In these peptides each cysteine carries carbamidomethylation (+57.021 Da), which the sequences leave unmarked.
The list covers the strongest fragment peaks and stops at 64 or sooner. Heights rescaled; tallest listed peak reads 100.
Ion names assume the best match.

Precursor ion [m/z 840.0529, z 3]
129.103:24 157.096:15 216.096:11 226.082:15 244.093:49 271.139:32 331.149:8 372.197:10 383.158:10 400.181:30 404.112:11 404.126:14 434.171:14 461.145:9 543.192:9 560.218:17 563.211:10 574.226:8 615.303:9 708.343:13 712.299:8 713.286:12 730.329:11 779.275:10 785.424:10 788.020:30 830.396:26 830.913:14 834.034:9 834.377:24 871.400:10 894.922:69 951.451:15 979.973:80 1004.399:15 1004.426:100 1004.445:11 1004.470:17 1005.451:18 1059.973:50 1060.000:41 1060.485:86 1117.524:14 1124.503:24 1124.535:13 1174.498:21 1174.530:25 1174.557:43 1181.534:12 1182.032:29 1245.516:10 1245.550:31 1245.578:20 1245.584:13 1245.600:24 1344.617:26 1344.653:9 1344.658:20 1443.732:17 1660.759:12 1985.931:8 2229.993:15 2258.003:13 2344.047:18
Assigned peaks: y3 +HYD at 434.171 | y4 +E at 563.211 | y6 +TD at 779.275 | y8 +PK at 1004.426 | y9 +L at 1117.524 | y10 +G at 1174.530 | y11 +A at 1245.578 | y12 +V at 1344.653 | y13 +V at 1443.732 | y15++ +SE at 830.396 | y16++ +E at 894.922 | y17++ +I at 951.451 | y18++ +G at 979.973 | y19++ +C at 1059.973 | y20++ +E at 1124.503 | y21++ +N at 1181.534 | y21+++ at 788.020 | b2 +GV at 157.096 | b3 +N at 271.139 | b4 +E at 400.181 | b5 +C at 560.218 | b7 +GI at 730.329 | b11 at 1174.498 | b13 +VA at 1344.617 | y20-H2O at 2229.993 | y21-H2O at 2344.047 | b4-NH3 at 383.158 | b5-NH3 at 543.192 | b7-H2O at 712.299 | b7-NH3 at 713.286 | a2 at 129.103 | prec-H2O+++ at 834.034 | prec-NH3+++ at 834.377 | int NE-H2O at 226.082 | int NE at 244.093 | int NEC at 404.126 | int NECG at 461.145 | y21++ 13C at 1182.032
Ranking:
#1 GVNECGIESEVVAGLPKTDEHYD	confident, 99%
Modified residues: only the fixed ones
Elemental formula: C106H164N28O41S
Share of listed intensity explained: 66%
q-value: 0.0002
Protein: Cathepsin B-like cysteine proteinase (D915_005957, A0A4E0R4T4)
Residues: 578-600

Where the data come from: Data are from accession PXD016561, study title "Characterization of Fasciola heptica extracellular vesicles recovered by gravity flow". The sample was prepared from Fasciola hepatica. The sample: material: extracellular vesicles from excretory-secretory products; time: adult stage, 5 h culture; extract: gravity flow dialysis isolation. Digestion was done with trypsin.